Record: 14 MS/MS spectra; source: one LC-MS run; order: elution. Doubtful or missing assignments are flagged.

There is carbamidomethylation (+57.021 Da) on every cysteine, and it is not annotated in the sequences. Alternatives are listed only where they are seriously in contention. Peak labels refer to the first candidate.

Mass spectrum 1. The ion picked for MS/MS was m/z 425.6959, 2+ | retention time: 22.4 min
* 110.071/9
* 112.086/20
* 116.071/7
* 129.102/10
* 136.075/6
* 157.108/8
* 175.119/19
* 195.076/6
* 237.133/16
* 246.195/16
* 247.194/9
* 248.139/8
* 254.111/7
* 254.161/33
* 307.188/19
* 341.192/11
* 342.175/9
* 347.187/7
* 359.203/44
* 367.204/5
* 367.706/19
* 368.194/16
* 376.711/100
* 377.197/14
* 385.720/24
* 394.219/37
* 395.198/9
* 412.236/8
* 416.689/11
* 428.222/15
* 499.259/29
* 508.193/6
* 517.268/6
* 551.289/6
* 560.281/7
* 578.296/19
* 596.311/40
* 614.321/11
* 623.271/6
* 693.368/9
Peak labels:
- 112.086: imm(R-17)
- 157.108: y1-18
- 175.119: y1
- 237.133: b2-17
- 254.161: b2
- 307.188: b3-18
- 341.192: y3-18
- 342.175: y3-17
- 359.203: y3
- 376.711: precursor-98^2+
- 394.219: b4-98
- 416.689: precursor-18^2+
- 428.222: y4-98
- 499.259: y5-98
- 508.193: y4-18
- 578.296: b6-98
- 596.311: y6-98
Proposed peptide: RPAS(+79.97)PSR
Confidence: 90%

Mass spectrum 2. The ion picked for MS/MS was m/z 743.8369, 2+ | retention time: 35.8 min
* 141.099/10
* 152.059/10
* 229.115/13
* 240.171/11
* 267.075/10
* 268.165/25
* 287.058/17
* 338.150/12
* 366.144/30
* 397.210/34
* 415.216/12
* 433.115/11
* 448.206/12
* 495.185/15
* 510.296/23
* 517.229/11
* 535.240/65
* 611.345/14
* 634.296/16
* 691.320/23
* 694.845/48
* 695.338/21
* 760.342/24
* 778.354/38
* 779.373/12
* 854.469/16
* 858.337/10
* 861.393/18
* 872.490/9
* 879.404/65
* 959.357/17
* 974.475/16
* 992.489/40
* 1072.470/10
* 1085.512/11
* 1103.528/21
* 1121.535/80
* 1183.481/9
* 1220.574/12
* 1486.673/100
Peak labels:
- 267.075: b2
- 268.165: b3-98
- 338.150: a3
- 366.144: b3
- 397.210: b4-98
- 448.206: y4
- 495.185: b4
- 510.296: b5-98
- 517.229: y5-18
- 535.240: y5
- 611.345: b6-98
- 634.296: y6
- 691.320: y7
- 694.845: precursor-98^2+
- 760.342: y8-18
- 778.354: y8
- 854.469: b9-98
- 861.393: y9-18
- 879.404: y9
- 974.475: y10-18
- 992.489: y10
- 1103.528: y11-18
- 1121.535: y11
- 1486.673: precursor
Proposed peptide: S(+79.97)VVELTSGVSEDGK
Confidence: 99%

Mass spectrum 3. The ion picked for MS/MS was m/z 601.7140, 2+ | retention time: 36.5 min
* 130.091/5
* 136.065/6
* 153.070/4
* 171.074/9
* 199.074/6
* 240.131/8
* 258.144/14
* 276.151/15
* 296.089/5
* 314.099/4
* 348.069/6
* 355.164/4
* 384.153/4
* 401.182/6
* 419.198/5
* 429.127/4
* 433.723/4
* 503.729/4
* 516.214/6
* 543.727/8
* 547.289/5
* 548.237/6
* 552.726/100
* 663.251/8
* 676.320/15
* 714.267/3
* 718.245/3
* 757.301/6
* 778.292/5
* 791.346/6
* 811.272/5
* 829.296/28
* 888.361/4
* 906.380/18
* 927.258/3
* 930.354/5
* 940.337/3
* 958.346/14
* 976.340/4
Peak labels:
- 199.074: b2-98
- 258.144: y2-18
- 276.151: y2
- 314.099: b3-98
- 429.127: b4-98
- 547.289: y4
- 552.726: precursor-98^2+
- 676.320: y5
- 714.267: b6-98
- 791.346: y6
- 829.296: b7-98
- 888.361: y7-18
- 906.380: y7
- 927.258: b7
- 958.346: b8-98
Proposed peptide: (+42.01)-SS(+79.97)DDERDEK
Confidence: 65%
Alternatives: (+42.01)-S(+79.97)SDDERDEK 35%
The fragments leave the site open.

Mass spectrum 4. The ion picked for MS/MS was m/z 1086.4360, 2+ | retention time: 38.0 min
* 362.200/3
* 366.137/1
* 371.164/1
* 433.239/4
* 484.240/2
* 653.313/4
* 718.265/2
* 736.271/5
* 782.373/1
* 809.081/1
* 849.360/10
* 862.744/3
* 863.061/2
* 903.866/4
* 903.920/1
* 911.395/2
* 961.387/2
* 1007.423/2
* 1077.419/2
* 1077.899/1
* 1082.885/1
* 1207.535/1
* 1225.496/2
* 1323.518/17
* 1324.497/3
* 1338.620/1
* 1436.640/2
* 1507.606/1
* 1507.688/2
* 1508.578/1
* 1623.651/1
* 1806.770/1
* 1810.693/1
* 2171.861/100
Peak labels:
- 362.200: y4
- 366.137: b3
- 433.239: y5
- 484.240: int PSDAI
- 653.313: y7
- 718.265: b7-18
- 736.271: b7
- 782.373: y8
- 849.360: b8
- 903.866: y18^2+
- 911.395: y9
- 961.387: y19^2+
- 1007.423: b10
- 1077.419: precursor-18^2+
- 1323.518: y13
- 1338.620: y14-98
- 1507.606: y15
- 1806.770: y18
- 1810.693: b17
- 2171.861: precursor
Proposed peptide: SYDPSDAIGTSS(+79.97)EEGYAGASK
Confidence: 50%
Alternatives: SYDPSDAIGTS(+79.97)SEEGYAGASK 45%
The fragments leave the site open.

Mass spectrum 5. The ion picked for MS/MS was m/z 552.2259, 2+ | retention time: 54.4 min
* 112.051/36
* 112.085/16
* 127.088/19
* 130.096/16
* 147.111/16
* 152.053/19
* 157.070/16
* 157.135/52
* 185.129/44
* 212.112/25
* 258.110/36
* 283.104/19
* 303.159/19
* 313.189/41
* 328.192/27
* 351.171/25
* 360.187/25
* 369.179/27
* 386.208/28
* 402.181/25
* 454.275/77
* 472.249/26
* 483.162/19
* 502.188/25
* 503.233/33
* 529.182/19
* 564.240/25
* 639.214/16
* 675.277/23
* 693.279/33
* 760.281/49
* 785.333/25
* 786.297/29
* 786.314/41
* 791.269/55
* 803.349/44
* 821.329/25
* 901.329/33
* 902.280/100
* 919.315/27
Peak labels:
- 147.111: y1
- 157.135: a2
- 185.129: b2
- 313.189: b3
- 502.188: y4
- 503.233: precursor-98^2+
- 564.240: y5-98
- 693.279: y6-98
- 791.269: y6
- 901.329: y7-18
- 902.280: y7-17
- 919.315: y7
Proposed peptide: ALQECTSS(+79.97)K
Confidence: 65%
Alternatives: ALQECTS(+79.97)SK 15%; ALQECT(+79.97)SSK 15%
The fragments leave the site open.

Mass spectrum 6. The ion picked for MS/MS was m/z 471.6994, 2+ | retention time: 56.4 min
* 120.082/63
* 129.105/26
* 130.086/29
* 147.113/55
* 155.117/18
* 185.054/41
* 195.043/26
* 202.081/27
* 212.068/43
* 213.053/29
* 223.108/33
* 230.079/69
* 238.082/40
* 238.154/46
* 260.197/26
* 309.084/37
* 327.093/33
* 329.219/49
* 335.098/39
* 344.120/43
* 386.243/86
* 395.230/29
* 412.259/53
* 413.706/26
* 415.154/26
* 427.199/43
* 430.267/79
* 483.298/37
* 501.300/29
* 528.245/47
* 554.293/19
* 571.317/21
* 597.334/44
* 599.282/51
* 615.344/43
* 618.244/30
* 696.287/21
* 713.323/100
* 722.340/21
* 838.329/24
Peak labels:
- 130.086: y1-17
- 147.113: y1
- 202.081: a2
- 212.068: b2-18
- 213.053: b2-17
- 230.079: b2
- 260.197: y2
- 327.093: b3-17
- 329.219: y3-98
- 344.120: b3
- 415.154: b4
- 427.199: y3
- 430.267: y4-98
- 501.300: y5-98
- 528.245: y4
- 599.282: y5
- 615.344: y6-98
- 713.323: y6
Proposed peptide: DNNATS(+79.97)IK
Confidence: 98%

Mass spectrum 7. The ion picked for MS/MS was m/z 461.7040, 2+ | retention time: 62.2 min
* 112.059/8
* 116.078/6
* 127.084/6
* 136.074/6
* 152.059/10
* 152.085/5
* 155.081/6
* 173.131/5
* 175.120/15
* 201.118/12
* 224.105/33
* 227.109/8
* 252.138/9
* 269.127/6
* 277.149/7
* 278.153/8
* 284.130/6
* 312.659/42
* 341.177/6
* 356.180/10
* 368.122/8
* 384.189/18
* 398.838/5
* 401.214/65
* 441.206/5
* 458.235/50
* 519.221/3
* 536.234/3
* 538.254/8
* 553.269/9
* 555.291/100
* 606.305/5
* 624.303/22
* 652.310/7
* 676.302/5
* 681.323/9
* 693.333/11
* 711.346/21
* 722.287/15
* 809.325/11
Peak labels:
- 155.081: int PG
- 173.131: a2
- 175.120: y1
- 278.153: y5^2+
- 312.659: y6-98^2+
- 356.180: y7-98^2+
- 368.122: b3
- 384.189: y3-17
- 401.214: y3
- 441.206: y4-17
- 458.235: y4
- 538.254: y5-17
- 555.291: y5
- 624.303: y6-98
- 711.346: y7-98
- 722.287: y6
- 809.325: y7
Proposed peptide: LSS(+79.97)PGPER
Confidence: 99%

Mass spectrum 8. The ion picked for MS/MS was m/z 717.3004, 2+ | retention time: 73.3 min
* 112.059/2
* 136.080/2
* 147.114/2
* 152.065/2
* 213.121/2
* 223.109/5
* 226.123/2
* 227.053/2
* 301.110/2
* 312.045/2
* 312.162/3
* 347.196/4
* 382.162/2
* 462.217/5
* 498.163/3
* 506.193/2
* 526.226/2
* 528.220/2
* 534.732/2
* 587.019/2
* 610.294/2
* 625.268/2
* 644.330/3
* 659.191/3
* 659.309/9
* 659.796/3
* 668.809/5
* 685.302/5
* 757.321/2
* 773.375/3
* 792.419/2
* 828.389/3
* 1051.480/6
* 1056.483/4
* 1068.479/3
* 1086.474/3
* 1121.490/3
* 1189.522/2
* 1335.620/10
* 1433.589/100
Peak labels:
- 147.114: y1
- 347.196: y3
- 462.217: y4
- 498.163: b4
- 526.226: y9^2+
- 644.330: y6-64
- 685.302: precursor-64^2+
- 773.375: y7-64
- 1051.480: y9
- 1121.490: y10-17
- 1189.522: b11-98
- 1433.589: precursor
Proposed peptide: KS(+79.97)SDVEM(+15.99)VDAEK
Confidence: 50%
Alternatives: KSS(+79.97)DVEM(+15.99)VDAEK 40%
The fragments leave the site open.

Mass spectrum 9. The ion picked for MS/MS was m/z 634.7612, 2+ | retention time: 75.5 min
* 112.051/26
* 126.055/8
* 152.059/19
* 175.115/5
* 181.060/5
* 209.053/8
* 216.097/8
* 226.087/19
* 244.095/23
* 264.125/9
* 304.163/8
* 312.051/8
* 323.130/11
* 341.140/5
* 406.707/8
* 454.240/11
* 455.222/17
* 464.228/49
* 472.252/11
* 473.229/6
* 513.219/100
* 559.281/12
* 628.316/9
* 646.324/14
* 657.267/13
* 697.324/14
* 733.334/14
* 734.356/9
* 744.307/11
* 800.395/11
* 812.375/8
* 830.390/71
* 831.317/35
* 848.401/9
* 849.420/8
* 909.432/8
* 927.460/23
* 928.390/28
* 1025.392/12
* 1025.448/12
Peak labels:
- 216.097: a2
- 226.087: b2-18
- 244.095: b2
- 304.163: y2
- 323.130: b3-18
- 341.140: b3
- 464.228: y9-98^2+
- 472.252: y4-98
- 513.219: y9^2+
- 559.281: y5-98
- 646.324: y6-98
- 657.267: y5
- 733.334: y7-98
- 744.307: y6
- 830.390: y8-98
- 831.317: y7
- 927.460: y9-98
- 928.390: y8
- 1025.448: y9
Proposed peptide: ENPPSSSS(+79.97)VER
Confidence: 85%
Alternatives: ENPPSSS(+79.97)SVER 15%
The fragments leave the site open.

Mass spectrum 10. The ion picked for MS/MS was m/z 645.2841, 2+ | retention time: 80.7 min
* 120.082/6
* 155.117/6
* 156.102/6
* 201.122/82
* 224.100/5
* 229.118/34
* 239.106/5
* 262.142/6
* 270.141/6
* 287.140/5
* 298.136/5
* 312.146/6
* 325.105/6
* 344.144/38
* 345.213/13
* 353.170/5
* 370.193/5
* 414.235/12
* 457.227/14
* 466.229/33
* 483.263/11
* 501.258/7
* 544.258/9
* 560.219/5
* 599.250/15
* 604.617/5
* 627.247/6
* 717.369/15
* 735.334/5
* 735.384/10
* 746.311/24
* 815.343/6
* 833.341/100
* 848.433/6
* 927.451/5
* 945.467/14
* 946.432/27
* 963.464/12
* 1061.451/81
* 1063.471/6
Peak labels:
- 120.082: imm(F)
- 201.122: a2
- 229.118: b2
- 344.144: b3
- 345.213: y3
- 414.235: y4-98
- 457.227: b4
- 501.258: y5-98
- 544.258: b5
- 599.250: y5
- 746.311: y6
- 815.343: y7-18
- 833.341: y7
- 946.432: y8
- 963.464: y9-98
- 1061.451: y9
Proposed peptide: DIDLSFSS(+79.97)PTK
Confidence: 95%

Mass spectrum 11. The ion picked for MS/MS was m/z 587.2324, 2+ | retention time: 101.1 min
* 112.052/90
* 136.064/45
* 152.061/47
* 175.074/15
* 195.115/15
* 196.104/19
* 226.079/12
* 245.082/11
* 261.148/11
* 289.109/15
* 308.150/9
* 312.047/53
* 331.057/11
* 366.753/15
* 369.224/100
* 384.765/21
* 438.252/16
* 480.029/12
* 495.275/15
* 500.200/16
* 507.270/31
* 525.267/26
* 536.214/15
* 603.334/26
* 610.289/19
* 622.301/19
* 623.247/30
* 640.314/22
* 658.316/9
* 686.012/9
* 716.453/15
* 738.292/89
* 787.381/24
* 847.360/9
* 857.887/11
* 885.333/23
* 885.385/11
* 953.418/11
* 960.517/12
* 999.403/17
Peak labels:
- 175.074: b2
- 289.109: b3
- 369.224: y3
- 438.252: y4-98
- 500.200: y8^2+
- 536.214: y4
- 623.247: y5
- 640.314: y6-98
- 738.292: y6
- 787.381: y7-98
- 885.333: y7
- 999.403: y8
Proposed peptide: SSNFDSS(+79.97)PPR
Confidence: 95%

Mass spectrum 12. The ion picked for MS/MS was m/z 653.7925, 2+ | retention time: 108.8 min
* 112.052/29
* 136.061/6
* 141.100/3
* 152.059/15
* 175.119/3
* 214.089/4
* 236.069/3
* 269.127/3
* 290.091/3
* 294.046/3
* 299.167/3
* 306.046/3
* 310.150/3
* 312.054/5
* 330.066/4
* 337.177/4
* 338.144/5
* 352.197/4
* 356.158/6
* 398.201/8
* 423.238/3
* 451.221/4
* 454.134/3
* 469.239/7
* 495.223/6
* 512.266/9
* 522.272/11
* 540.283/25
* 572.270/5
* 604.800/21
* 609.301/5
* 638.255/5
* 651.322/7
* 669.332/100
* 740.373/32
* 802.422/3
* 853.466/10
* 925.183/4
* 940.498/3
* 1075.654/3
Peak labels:
- 175.119: y1
- 269.127: b4-98
- 356.158: b5-98
- 454.134: b5
- 469.239: b6-98
- 495.223: int PPNAD
- 540.283: b7-98
- 572.270: y5
- 604.800: precursor-98^2+
- 638.255: b7
- 651.322: y6-18
- 669.332: y6
- 740.373: y7
- 853.466: y8
- 940.498: y9
Proposed peptide: AAS(+79.97)GSLAPPNADR
Confidence: 85%
Alternatives: AASGS(+79.97)LAPPNADR 15%
The fragments leave the site open.

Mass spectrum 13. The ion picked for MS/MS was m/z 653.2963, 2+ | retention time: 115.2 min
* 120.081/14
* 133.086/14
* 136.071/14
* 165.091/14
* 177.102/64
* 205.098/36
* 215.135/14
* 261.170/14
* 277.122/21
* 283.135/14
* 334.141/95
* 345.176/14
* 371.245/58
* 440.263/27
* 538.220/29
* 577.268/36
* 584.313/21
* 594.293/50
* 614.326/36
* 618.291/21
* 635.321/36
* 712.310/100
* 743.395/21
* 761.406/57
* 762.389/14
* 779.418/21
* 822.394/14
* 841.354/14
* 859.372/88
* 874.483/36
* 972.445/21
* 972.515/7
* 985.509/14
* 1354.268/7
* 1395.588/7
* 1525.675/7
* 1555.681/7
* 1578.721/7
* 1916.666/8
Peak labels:
- 120.081: imm(F)
- 177.102: a2
- 205.098: b2
- 277.122: int FE
- 334.141: b3
- 371.245: y3
- 440.263: y4-98
- 594.293: b5
- 614.326: y6-98
- 712.310: y6
- 761.406: y7-98
- 841.354: y7-18
- 859.372: y7
- 874.483: y8-98
- 972.445: y8
Proposed peptide: GFELFSSS(+79.97)PVR
Confidence: 95%

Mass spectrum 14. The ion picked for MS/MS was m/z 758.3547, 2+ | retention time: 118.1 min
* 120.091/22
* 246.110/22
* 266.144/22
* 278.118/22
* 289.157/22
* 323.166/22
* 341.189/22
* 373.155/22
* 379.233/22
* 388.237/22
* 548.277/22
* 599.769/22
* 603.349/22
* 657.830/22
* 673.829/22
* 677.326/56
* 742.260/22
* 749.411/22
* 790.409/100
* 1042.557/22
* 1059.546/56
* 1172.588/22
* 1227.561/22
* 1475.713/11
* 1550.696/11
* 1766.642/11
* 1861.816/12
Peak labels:
- 246.110: b3
- 341.189: b4-18
- 388.237: y3
- 677.326: y6
- 790.409: y7
- 1059.546: y10-98
- 1227.561: b12
Proposed peptide: ASSISS(+79.97)LLDSSVNR
Confidence: 45%
Alternatives: ASSIS(+79.97)SLLDSSVNR 40%
The fragments leave the site open.

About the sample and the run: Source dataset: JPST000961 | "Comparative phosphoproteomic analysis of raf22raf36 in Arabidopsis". The sample was taken from Arabidopsis thaliana. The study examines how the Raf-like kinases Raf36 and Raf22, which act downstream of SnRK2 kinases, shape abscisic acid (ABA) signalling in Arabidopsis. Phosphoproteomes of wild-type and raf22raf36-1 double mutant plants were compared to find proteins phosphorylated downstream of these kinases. Phosphopeptide-enriched protein digests from Arabidopsis plants analysed by LC-MS/MS on a TripleTOF 5600. The sample was digested using trypsin. Mass spectrometer used: TripleTOF 5600.